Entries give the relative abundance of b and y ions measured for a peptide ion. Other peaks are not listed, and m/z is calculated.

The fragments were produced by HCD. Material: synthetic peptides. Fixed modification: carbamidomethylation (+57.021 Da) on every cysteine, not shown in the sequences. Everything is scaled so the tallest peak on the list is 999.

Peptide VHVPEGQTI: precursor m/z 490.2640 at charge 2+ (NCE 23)
132.102, 330 y(1)
233.150, 789 y(2)
237.135, 230 b(2)
310.164, 10 b(6) 2+
336.203, 410 b(3)
374.193, 180 b(7) 2+
418.230, 10 y(4)
424.717, 480 b(8) 2+
562.298, 140 b(5)
619.320, 100 b(6)
644.325, 100 y(6)
743.393, 30 y(7)
747.378, 999 b(7)
848.426, 470 b(8)

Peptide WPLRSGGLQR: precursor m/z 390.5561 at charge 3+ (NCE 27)
175.119, 30 y(1)
387.222, 30 y(7) 2+
443.764, 70 y(8) 2+
492.291, 999 y(9) 2+
617.337, 20 y(6)

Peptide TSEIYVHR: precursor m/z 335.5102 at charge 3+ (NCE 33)
156.593, 30 y(2) 2+
175.119, 859 y(1)
189.087, 470 b(2)
206.127, 30 y(3) 2+
287.658, 50 y(4) 2+
312.178, 529 y(2)
318.130, 30 b(3)
344.200, 20 y(5) 2+
411.246, 629 y(3)
574.310, 999 y(4)
687.394, 320 y(5)
816.436, 20 y(6)

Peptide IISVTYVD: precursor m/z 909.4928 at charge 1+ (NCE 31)
227.175, 999 b(2)
233.113, 472 y(2)
314.207, 799 b(3)
396.177, 109 y(3)
413.276, 145 b(4)
497.224, 182 y(4)
514.324, 309 b(5)
677.387, 164 b(6)
776.455, 36 b(7)

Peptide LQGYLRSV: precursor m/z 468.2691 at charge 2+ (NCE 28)
118.086, 10 y(1)
205.118, 10 y(2)
242.150, 190 b(2)
299.171, 30 b(3)
361.219, 60 y(3)
411.727, 30 y(7) 2+
474.303, 70 y(4)
637.367, 60 y(5)
694.388, 999 y(6)
822.447, 120 y(7)

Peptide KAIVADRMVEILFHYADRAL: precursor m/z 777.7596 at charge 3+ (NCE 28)
132.102, 139 y(1)
200.139, 116 b(2)
313.223, 139 b(3)
359.240, 256 y(3)
412.292, 70 b(4)
423.217, 859 y(7) 2+
443.252, 46 b(8) 2+
474.267, 46 y(4)
492.787, 70 b(9) 2+
496.751, 465 y(8) 2+
545.304, 418 y(5)
553.293, 163 y(9) 2+
557.308, 581 b(10) 2+
598.356, 186 b(6)
609.835, 349 y(10) 2+
613.850, 720 b(11) 2+
670.392, 697 b(12) 2+
674.356, 70 y(11) 2+
708.367, 999 y(6)
743.926, 349 b(13) 2+
812.456, 604 b(14) 2+
845.426, 813 y(7)
867.461, 279 y(14) 2+
893.987, 256 b(15) 2+
924.975, 70 y(15) 2+
929.506, 116 b(16) 2+
960.493, 232 y(16) 2+
987.019, 163 b(17) 2+
992.495, 488 y(8)
1010.028, 349 y(17) 2+
1102.088, 418 y(19) 2+
1105.579, 139 y(9)
1113.609, 186 b(10)
1226.693, 116 b(11)
1339.777, 116 b(12)
1486.845, 70 b(13)

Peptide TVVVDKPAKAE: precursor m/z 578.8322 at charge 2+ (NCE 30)
148.060, 50 y(1)
201.123, 999 b(2)
219.098, 170 y(2)
300.192, 500 b(3)
347.193, 30 y(3)
379.706, 40 y(7) 2+
399.260, 60 b(4)
429.240, 130 y(8) 2+
478.774, 909 y(9) 2+
505.306, 70 b(10) 2+
514.287, 50 b(5)
515.282, 330 y(5)
528.308, 90 y(10) 2+
643.377, 210 y(6)
758.404, 430 y(7)
810.472, 70 b(8)
857.473, 539 y(8)
938.567, 80 b(9)
956.541, 799 y(9)

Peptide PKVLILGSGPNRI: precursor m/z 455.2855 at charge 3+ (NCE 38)
132.102, 60 y(1)
226.155, 220 b(2)
250.153, 310 y(4) 2+
276.199, 30 b(5) 2+
278.664, 110 y(5) 2+
288.203, 50 y(2)
325.223, 150 b(3)
402.246, 220 y(3)
438.307, 260 b(4)
499.299, 460 y(4)
551.392, 290 b(5)
556.320, 440 y(5)
643.352, 310 y(6)
664.476, 30 b(6)
700.374, 999 y(7)
813.458, 130 y(8)

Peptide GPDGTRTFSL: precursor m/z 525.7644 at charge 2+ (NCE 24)
132.102, 310 y(1)
155.081, 370 b(2)
219.134, 929 y(2)
270.108, 519 b(3)
327.130, 120 b(4)
343.167, 10 b(7) 2+
366.202, 70 y(3)
416.701, 210 b(8) 2+
428.178, 50 b(5)
448.727, 40 y(8) 2+
460.217, 749 b(9) 2+
467.250, 60 y(4)
497.254, 649 y(9) 2+
584.279, 180 b(6)
623.351, 220 y(5)
685.326, 170 b(7)
724.399, 200 y(6)
781.420, 669 y(7)
832.395, 879 b(8)
896.447, 999 y(8)
919.427, 380 b(9)